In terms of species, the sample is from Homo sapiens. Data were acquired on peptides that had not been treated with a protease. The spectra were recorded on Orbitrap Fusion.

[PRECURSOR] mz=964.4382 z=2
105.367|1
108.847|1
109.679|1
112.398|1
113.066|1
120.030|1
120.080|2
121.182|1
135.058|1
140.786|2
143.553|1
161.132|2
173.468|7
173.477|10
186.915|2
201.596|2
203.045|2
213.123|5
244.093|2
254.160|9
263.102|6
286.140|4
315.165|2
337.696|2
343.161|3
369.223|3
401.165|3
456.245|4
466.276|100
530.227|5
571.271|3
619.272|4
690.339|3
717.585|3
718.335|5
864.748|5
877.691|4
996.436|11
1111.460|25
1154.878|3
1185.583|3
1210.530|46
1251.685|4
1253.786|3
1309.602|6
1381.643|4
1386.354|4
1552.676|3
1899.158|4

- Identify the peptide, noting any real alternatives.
  FDLGDAVVDGENDDPRPP (confident, 99%)

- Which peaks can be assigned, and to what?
  213.123 [y2], 369.223 [y3], 466.276 [y4], 996.436 [y9], 1111.460 [y10], 1210.530 [y11], 1309.602 [y12], 1552.676 [y15], 263.102 [b2], 619.272 [b6], 718.335 [b7], 530.227 [b5-H2O], 690.339 [a7], 244.093 [int. EN], 254.160 [int. PR], 286.140 [int. DLG], 343.161 [int. GDAV], 401.165 [int. DLGD], 120.080 [imm(F)]

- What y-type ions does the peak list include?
  y2, y3, y4, y9, y10, y11, y12 and y15.